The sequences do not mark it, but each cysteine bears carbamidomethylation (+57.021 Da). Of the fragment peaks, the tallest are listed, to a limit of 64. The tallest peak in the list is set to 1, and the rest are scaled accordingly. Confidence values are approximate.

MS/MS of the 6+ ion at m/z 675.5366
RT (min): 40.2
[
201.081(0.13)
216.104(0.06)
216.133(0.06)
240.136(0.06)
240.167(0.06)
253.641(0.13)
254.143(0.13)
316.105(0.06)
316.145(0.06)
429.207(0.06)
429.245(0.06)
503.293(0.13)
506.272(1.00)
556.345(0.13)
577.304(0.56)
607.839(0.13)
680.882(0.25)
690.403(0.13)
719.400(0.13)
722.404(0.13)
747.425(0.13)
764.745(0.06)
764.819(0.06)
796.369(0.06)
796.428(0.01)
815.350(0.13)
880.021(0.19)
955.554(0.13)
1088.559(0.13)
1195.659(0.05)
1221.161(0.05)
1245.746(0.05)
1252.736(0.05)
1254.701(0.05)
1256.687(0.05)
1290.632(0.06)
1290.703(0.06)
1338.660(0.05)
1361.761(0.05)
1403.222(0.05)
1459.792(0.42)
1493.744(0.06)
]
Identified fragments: 506.272: y4, 253.641: y4^2, 577.304: y5 +A, 690.403: y6 +L, 680.882: b12^2, 1459.792: b13 +V, 240.136: b2-17, 1195.659: b11-18
Leading candidate: QKKPIHAEPPSFVEQSTSAEVLETGIKVVDLLAPYAR
Estimated probability: 0.60
Measured neutral mass: 4047.176 Da

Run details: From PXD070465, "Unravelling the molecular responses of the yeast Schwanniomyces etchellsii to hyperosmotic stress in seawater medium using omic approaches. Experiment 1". Sample details: organism: Schwanniomyces etchellsii; strain: CECT 11406; material: yeast cells. Digestion was done with trypsin. Instrument used: TripleTOF 6600+.